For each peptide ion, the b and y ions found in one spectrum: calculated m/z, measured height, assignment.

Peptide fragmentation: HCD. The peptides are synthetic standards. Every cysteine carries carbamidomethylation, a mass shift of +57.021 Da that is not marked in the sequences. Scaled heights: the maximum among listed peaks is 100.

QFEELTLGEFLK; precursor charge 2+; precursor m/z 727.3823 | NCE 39
147.113 83 y1
260.197 71 y2
276.134 27 b2
405.177 20 b3
407.265 85 y3
536.308 22 y4
593.329 100 y5
706.413 59 y6
807.461 76 y7
920.545 32 y8
1049.588 20 y9
1178.630 20 y10
1325.699 5 y11

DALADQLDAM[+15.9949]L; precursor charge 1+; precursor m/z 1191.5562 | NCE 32
187.071 43 b2
300.155 100 b3
371.193 80 b4
486.219 54 b5
614.278 91 b6
727.362 93 b7

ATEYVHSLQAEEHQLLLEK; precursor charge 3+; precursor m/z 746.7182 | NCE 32
147.113 53 y1
173.092 37 b2
276.155 39 y2
302.135 42 b3
389.239 36 y3
440.766 24 y7++
451.224 2 b8++
465.198 33 b4
502.324 24 y4
505.287 9 y8++
515.254 3 b9++
550.772 2 b10++
564.266 9 b5
569.809 5 y9++
605.327 9 y10++
615.293 2 b11++
615.408 23 y5
669.357 6 y11++
701.325 18 b6
725.899 9 y12++
743.466 23 y6
748.344 14 b13++
769.415 44 y13++
788.357 10 b7
812.374 44 b14++
837.944 100 y14++
868.916 46 b15++
880.525 34 y7
887.478 31 y15++
901.441 7 b8
925.458 28 b16++
969.010 21 y16++
982.000 7 b17++
1009.568 13 y8
1029.500 10 b9
1033.531 18 y17++
1046.521 7 b18++
1084.055 2 y18++
1100.537 6 b10
1138.610 10 y9
1209.647 16 y10
1229.580 8 b11
1337.706 8 y11
1358.622 9 b12
1450.790 8 y12
1495.681 2 b13
1537.822 10 y13

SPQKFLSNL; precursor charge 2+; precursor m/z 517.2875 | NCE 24
132.102 20 y1
185.092 25 b2
246.145 35 y2
313.151 5 b3
333.177 35 y3
425.245 15 y7++
441.246 15 b4
446.261 5 y4
451.740 50 b8++
473.771 100 y8++
588.314 15 b5
593.329 10 y5
701.398 60 b6
721.424 30 y6
788.430 40 b7
849.483 35 y7
902.473 30 b8

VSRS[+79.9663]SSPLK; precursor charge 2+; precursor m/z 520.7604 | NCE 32
147.113 100 y1
187.108 17 b2
260.197 10 y2
343.209 10 b3
357.250 31 y3
427.710 2 y7++
444.282 23 y4
471.226 16 y8++
597.239 6 b5
684.271 14 b6
894.408 32 b8
941.445 3 y8

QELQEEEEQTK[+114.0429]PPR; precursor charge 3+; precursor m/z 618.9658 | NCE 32
175.119 13 y1
185.116 3 y3++
258.108 18 b2
272.172 6 y2
306.185 4 y4++
356.709 2 y5++
369.224 100 y3
371.193 13 b3
499.251 4 b4
611.362 21 y4
628.294 3 b5
712.410 38 y5
757.336 5 b6
840.469 19 y6
886.379 4 b7
969.511 6 y7
1227.596 4 y9

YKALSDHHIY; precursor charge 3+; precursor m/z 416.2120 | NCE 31
182.081 100 y1
285.145 7 y4++
292.166 18 b2
295.165 23 y2
342.659 2 y5++
363.203 9 b3
386.175 12 y6++
432.224 22 y3
442.717 15 y7++
476.287 2 b4
476.735 20 b8++
478.235 19 y8++
533.277 5 b9++
542.283 15 y9++
569.283 14 y4
678.346 3 b6
684.310 5 y5
771.342 24 y6
815.405 21 b7
884.426 6 y7
952.464 4 b8
955.463 4 y8

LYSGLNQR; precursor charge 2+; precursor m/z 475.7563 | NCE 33
175.119 14 y1
277.155 7 b2
303.178 3 y2
417.220 7 y3
530.305 4 y4
587.326 16 y5
674.358 100 y6
837.421 22 y7